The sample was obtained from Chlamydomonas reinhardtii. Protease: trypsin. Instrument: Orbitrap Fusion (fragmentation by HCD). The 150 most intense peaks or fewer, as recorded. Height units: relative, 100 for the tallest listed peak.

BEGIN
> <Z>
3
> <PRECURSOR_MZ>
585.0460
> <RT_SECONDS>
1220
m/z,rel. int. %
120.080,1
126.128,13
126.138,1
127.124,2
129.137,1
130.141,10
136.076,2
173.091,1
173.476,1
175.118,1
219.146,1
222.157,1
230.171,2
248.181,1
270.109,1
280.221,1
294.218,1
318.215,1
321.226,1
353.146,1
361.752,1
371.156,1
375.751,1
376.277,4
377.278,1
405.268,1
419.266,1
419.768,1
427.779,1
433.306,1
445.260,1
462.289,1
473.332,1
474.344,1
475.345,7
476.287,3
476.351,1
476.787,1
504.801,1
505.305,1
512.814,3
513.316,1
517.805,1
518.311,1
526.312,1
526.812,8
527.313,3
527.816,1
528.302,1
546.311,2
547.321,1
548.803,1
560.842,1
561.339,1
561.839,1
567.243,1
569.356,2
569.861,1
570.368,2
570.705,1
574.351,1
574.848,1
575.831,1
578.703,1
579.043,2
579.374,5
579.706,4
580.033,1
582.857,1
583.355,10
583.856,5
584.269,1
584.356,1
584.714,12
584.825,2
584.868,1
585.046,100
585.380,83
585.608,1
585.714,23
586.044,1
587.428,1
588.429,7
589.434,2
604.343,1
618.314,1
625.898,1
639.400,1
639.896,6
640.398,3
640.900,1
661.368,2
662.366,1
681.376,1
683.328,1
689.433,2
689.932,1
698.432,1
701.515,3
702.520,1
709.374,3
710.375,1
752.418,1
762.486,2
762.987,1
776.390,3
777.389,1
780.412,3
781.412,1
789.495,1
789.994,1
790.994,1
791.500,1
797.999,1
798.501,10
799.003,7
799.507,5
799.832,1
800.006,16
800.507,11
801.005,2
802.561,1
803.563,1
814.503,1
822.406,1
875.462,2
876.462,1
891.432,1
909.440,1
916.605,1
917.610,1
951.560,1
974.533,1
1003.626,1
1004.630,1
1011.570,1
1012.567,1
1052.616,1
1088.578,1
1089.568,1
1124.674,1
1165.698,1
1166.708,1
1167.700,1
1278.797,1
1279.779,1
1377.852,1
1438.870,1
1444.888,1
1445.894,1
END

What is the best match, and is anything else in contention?
(+229.16)-K(+229.16)YSNTLIVK(+229.16)
Reliability: 99%
Runners-up: none

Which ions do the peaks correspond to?
585.046,p+++
585.380,p+++ M+1
585.714,p+++ M+2
126.128,tag reporter
583.355,b6++
130.141,tag reporter
526.812,b5++
588.429,y3+
475.345,y2+
639.896,b7++
579.374,p-NH3+++
583.856,b6++ M+1
376.277,y1+
579.706,p-NH3+++ M+1
527.313,b5++ M+1
640.398,b7++ M+1
476.287,b4++
701.515,y4+
579.043,p-H2O+++
230.171,tag ion
689.433,b8++
127.124,tag reporter
136.076,Y immonium
589.434,y3+ M+1
584.356,b6++ M+2
802.561,y5+
1165.698,b6+
1166.708,b6+ M+1
689.932,b8++ M+1
476.787,b4++ M+1
419.266,b3++
574.351,b6-H2O++
586.044,p+++ M+3
640.900,b7++ M+2
476.351,y2+ M+1
702.520,y4+ M+1
1003.626,y7+
916.605,y6+
574.848,b6-H2O++ M+1
1278.797,b7+
294.218,b1++
517.805,b5-H2O++
587.428,b1+
951.560,b4+
1052.616,b5+
375.751,b2++
518.311,b5-H2O++ M+1
377.278,y1+ M+1
419.768,b3++ M+1
527.816,b5++ M+2
803.563,y5+ M+1
129.137,tag reporter
1377.852,b8+
1004.630,y7+ M+1
917.610,y6+ M+1

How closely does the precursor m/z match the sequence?
A theoretical m/z of 585.0445 puts the error at +2.5 ppm.

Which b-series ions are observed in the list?
b1, b2, b3, b4, b5, b6, b7 and b8.

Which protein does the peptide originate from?
Large ribosomal subunit protein uL2c (rpl2, Q8HTL2), residues 266 to 274.